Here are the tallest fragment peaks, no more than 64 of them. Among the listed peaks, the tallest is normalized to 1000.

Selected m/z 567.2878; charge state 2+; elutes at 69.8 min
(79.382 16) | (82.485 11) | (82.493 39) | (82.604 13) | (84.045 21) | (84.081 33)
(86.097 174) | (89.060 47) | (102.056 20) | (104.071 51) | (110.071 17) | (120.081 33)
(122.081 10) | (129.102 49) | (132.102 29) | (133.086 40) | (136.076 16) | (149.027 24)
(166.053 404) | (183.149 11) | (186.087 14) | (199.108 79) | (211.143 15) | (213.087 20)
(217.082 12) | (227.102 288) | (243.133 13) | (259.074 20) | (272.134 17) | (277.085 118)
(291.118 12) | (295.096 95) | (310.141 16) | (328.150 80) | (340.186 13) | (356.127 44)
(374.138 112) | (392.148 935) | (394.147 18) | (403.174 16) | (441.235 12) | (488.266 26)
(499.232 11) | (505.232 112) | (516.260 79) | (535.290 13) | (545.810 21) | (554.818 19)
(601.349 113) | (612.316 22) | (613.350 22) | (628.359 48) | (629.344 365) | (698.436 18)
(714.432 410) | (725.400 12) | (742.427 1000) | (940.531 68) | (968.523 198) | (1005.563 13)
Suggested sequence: RDMIILPEM[Oxidation] - confident
Modified residues: oxidation on M9; Elemental formula: C48H84N12O15S2; Calculated mass: 1132.5621 Da; Error: -0.9 ppm; Cleavages seen: 7 of 8; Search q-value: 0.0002; Organism: Homo sapiens; Neutral mass: 1132.561 Da; Stretches of unproven order: R1-D2
Peak assignments: {"166.05": "y1", "295.10": "y2", "392.15": "y3", "505.23": "y4", "272.13": "b2", "403.17": "b3", "516.26": "b4", "629.34": "b5", "742.43": "b6", "968.52": "b8", "277.09": "y2-18", "328.15": "y3-64", "374.14": "y3-18", "441.24": "y4-64", "499.23": "b4-17", "612.32": "b5-17", "725.40": "b6-17", "488.27": "a4", "601.35": "a5", "714.43": "a6", "940.53": "a8", "535.29": "precursor-64^2+", "183.15": "LP-28 internal", "199.11": "PE-28 internal", "211.14": "LP internal", "227.10": "PE internal", "340.19": "LPE internal", "84.05": "imm. E-18", "86.10": "imm. L/I", "102.06": "imm. E"}

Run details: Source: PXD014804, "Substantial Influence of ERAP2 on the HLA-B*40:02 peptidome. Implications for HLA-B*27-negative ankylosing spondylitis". The specimen is from Homo sapiens. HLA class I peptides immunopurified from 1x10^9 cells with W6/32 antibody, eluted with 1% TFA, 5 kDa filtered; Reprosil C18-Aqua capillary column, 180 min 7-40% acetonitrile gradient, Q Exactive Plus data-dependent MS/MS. The sample: strain: HMy2.C1R transfected with HLA-B*40:02; material: B lymphoblastoid cells; extract: HLA class I-bound peptides (W6/32 immunoaffinity, acid elution). The spectra come from peptides that were not subjected to protease digestion. Fragmentation used: HCD.